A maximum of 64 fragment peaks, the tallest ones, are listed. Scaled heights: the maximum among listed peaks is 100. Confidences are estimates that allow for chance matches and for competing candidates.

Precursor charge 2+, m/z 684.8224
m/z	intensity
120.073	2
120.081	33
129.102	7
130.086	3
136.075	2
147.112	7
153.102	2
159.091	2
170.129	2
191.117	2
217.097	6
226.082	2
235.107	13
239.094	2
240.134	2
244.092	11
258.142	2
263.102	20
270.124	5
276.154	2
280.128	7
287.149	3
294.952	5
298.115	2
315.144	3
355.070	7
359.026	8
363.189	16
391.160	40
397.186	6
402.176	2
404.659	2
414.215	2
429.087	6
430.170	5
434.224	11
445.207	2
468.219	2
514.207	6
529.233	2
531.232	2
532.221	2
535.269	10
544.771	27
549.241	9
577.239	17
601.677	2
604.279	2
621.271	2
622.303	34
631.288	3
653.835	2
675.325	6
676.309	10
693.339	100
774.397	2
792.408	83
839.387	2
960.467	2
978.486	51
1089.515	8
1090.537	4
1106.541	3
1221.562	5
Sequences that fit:
#1 FDQWVASTASEK, probability 0.99
PTMs: none
Chemical formula: C61H89N15O21
Intensity explained: 84%
From protein: Syntaxin-binding protein 6 (STXBP6, Q8NFX7)
Location: 108-119
Marked peaks:
120.073	2	?
120.081	33	imm F
129.102	7	y(1)-H2O
130.086	3	y(1)-NH3
136.075	2	?
147.112	7	y(1)
153.102	2	?
159.091	2	imm W
170.129	2	?
191.117	2	?
217.097	6	?
226.082	2	?
235.107	13	a(2)
239.094	2	?
240.134	2	?
244.092	11	int(DQ)
258.142	2	y(2)-H2O
263.102	20	b(2)
270.124	5	?
276.154	2	y(2)
280.128	7	?
287.149	3	int(QW-CO)
294.952	5	?
298.115	2	?
315.144	3	int(QW)
355.070	7	?
359.026	8	?
363.189	16	y(3)
391.160	40	b(3)
397.186	6	?
402.176	2	?
404.659	2	?
414.215	2	int(QWV)
429.087	6	?
430.170	5	int(DQW)
434.224	11	y(4)
445.207	2	?
468.219	2	?
514.207	6	?
529.233	2	?
531.232	2	?
532.221	2	?
535.269	10	y(5)
544.771	27	y(10)-H2O++
549.241	9	a(4)
577.239	17	b(4)
601.677	2	?
604.279	2	?
621.271	2	?
622.303	34	y(6)
631.288	3	?
653.835	2	?
675.325	6	y(7)-H2O
676.309	10	b(5)
693.339	100	y(7)
774.397	2	y(8)-H2O
792.408	83	y(8)
839.387	2	?
960.467	2	y(9)-H2O
978.486	51	y(9)
1089.515	8	y(10)-NH3
1090.537	4	?
1106.541	3	y(10)
1221.562	5	y(11)

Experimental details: Taxonomy: Homo sapiens. These are HCD spectra.